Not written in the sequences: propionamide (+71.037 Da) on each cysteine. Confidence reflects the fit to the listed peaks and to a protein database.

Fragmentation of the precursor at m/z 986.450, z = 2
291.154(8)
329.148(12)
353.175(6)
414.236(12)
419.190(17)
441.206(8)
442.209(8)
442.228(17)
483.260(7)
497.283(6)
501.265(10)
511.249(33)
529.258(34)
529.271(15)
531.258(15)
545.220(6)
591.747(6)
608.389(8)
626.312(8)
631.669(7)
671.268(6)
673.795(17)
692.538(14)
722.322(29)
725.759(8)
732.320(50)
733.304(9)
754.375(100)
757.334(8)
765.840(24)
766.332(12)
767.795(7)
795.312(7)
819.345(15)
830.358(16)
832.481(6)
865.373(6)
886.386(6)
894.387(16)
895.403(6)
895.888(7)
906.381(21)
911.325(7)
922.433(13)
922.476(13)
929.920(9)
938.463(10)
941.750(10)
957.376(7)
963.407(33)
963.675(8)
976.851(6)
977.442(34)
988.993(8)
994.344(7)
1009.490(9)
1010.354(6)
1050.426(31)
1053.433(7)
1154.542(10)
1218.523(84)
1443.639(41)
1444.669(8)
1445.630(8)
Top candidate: IAGAESPQPASGSSPSEEDR 0.99
Modifications: none | Elemental formula: C79H126N24O35 | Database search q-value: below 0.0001 | Protein match: Protein kinase C epsilon type (PRKCE, Q02156) | Residues: 324-343 | Taxon: Homo sapiens | Neutral mass: 1970.885 Da | Cleavage: one end was not made by the enzyme
Fragment ions:
- 419.190: y3+
- 732.320: y6+
- 819.345: y7+
- 906.381: y8+
- 963.407: y9+
- 1050.426: y10+
- 1218.523: y12+
- 673.795: y13++
- 1443.639: y14+
- 722.322: y14++
- 765.840: y15++
- 830.358: y16++
- 894.387: y18++
- 929.920: y19++
- 442.228: b5+
- 529.258: b6+
- 626.312: b7+
- 754.375: b8+
- 922.476: b10+
- 1009.490: b11+
- 757.334: y15-NH3++
- 511.249: b6-H2O+
- 414.236: a5+
- 501.265: a6+
- 977.442: p-H2O++
- 329.148: int AGAE

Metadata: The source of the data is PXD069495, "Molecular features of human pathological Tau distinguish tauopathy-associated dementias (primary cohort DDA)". Source organism: Homo sapiens. Cortex homogenised, sarkosyl-insoluble fraction isolated by ultracentrifugation, FASP trypsin digestion with acrylamide alkylation, C18 desalting; nanoElute C18 90 min gradient on timsTOF Pro in DDA-PASEF mode. Protease used: trypsin. Instrument for these spectra: timsTOF Pro.